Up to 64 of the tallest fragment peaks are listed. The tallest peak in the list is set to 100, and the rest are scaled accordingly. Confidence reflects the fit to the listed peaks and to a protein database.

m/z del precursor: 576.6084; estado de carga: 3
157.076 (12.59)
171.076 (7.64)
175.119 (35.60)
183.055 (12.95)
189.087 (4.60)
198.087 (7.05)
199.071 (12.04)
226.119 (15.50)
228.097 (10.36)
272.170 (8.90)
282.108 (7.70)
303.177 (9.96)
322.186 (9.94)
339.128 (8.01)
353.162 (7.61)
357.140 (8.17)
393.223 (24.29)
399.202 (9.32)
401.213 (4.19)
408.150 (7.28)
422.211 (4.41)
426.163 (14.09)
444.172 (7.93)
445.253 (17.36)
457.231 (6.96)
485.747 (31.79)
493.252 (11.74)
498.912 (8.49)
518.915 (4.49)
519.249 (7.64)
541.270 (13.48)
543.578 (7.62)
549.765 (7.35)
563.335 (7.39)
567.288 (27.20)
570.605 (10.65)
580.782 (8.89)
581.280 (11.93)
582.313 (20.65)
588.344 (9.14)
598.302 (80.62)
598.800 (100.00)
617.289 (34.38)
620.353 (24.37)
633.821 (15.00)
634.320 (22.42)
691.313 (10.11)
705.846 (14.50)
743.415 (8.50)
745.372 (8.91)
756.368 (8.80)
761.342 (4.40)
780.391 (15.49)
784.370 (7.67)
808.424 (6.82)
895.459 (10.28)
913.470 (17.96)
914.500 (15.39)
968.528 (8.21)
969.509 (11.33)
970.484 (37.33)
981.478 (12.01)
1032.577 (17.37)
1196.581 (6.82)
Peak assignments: 598.80 [y11^2 isotope] | 598.30 [y11^2] | 970.48 [y9] | 175.12 [y1] | 485.75 [y9^2] | 634.32 [y12^2 isotope] | 582.31 [y5] | 913.47 [y8] | 445.25 [y4] | 226.12 [int. GPA] | 633.82 [y12^2] | 705.85 [y14^2] | 541.27 [y10-17^2] | 199.07 [b2-18] | 570.61 [parent-18^3] | 745.37 [y6] | 756.37 [y15^2] | 357.14 [b4-18] | 444.17 [b5-18] | 457.23 [y8^2] | 189.09 [a2]
Best match: Q(deam)STGSAPQGPAYHGVNR
P(correct): 95%
Molecular formula: C72H110N24O26 | Protein: AT-rich interactive domain-containing protein 1A (ARID1A, O14497) | Position in protein: 1512-1528 | Species: Homo sapiens

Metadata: The origin of the sample is Homo sapiens. Experimental condition: run type: fraction series; strain: Jurkat; material: cell lysate; extract: ubiquitinated peptides (COFRADIC enrichment); method: Q Exactive. Protease used: trypsin. Fragmentation technique: HCD.